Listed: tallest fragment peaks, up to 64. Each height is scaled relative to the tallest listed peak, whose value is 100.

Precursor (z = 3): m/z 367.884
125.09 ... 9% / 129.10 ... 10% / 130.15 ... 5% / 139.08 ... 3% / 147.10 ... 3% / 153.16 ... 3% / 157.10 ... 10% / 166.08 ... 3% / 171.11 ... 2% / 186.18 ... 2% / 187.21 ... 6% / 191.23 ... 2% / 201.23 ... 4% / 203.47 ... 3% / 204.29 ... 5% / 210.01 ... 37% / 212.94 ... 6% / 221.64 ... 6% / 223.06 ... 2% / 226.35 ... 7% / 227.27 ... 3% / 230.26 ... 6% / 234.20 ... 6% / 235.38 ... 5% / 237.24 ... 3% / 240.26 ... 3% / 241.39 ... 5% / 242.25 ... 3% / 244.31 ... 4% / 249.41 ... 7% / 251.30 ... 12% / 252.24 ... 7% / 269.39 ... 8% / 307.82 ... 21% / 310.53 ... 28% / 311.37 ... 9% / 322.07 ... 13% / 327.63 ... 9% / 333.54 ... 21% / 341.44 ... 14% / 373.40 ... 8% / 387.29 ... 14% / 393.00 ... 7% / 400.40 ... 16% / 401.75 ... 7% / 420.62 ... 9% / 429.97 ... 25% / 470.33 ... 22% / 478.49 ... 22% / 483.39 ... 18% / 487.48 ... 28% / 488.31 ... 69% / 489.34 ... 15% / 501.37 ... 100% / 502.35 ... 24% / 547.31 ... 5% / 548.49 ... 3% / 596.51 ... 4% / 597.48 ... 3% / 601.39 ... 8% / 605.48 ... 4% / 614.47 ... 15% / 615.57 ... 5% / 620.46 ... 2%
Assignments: y1+ = 147.10 | y2+ = 244.31 | y4++ = 251.30 | y5++ = 307.82 | b3+ = 387.29 | y3+ = 400.40 | b7++ = 429.97 | b4-H2O+ = 470.33 | b8++ = 478.49 | y4-H2O+ = 483.39 | b4+ = 488.31 | b4+ iso1 = 489.34 | y4+ = 501.37 | y4+ iso1 = 502.35 | b5+ = 601.39 | y5+ = 614.47 | y5+ iso1 = 615.57
Suggested sequence: (ac)-RTSTLTRPK
How sure: 0.85
Next best: other (confidence 0.15)
PTMs: acetylation on the N-terminus; Bonds covered: 6 of 8; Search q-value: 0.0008; Protein match: SH3 and PX domain-containing protein 2A (SH3PXD2A, Q5TCZ1); Location: 513-521; Observed mass: 1100.630 Da; Order taken from the database: R1-S3

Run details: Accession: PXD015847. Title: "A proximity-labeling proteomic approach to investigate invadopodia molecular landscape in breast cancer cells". The sample was prepared from Homo sapiens. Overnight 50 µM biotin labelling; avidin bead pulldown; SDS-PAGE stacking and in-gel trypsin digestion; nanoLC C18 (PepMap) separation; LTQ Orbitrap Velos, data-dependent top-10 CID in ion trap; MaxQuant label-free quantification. Experimental condition: strain: MDA-MB-231; material: cells; extract: avidin pulldown of biotinylated proteins. Enzymatic digestion was performed using trypsin. Acquisition instrument: LTQ Orbitrap Velos. Fragment tolerance: 0.5 m/z.